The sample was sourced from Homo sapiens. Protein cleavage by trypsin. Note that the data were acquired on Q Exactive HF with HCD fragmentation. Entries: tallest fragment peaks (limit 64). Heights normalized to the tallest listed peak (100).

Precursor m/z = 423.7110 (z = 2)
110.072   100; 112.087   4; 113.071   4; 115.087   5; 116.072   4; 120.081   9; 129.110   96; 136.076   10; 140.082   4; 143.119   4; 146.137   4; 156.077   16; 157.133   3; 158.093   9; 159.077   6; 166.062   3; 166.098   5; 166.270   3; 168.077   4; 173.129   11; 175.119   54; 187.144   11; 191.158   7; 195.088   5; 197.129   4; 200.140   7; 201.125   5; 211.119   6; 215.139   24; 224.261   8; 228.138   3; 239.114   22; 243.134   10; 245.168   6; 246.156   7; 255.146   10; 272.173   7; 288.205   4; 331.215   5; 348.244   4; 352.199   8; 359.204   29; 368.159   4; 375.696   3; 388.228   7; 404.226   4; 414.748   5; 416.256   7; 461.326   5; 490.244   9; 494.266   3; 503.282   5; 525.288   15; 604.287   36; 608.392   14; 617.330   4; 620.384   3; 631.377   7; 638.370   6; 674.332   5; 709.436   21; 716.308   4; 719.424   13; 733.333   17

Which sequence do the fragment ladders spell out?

The precursor appears at m/z 423.7110 with charge 2+; its neutral mass is 845.407 Da.

The y ions, taken from the C-terminus, build up from water plus a proton (19.018):
y1 175.119: +156.101 = R
y2 272.173: +97.054 = P
y3 359.204: +87.031 = S
y4 490.244: +131.040 = M
y5 604.287: +114.043 = N
y6 733.333: +129.046 = E
Difference between MH+ and the last y ion: 113.08 = L/I

With a calculated mass of 845.407 Da, LENMSPR is the matched peptide. The mass differences alone cannot distinguish L from I.

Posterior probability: 0.99
Identified fragments: 112.087 [imm R-NH3]; 158.093 [y1-NH3]; 175.119 [y1]; 215.139 [a2]; 243.134 [b2]; 255.146 [y2-NH3]; 272.173 [y2]; 359.204 [y3]; 490.244 [y4]; 604.287 [y5]; 716.308 [y6-NH3]; 733.333 [y6]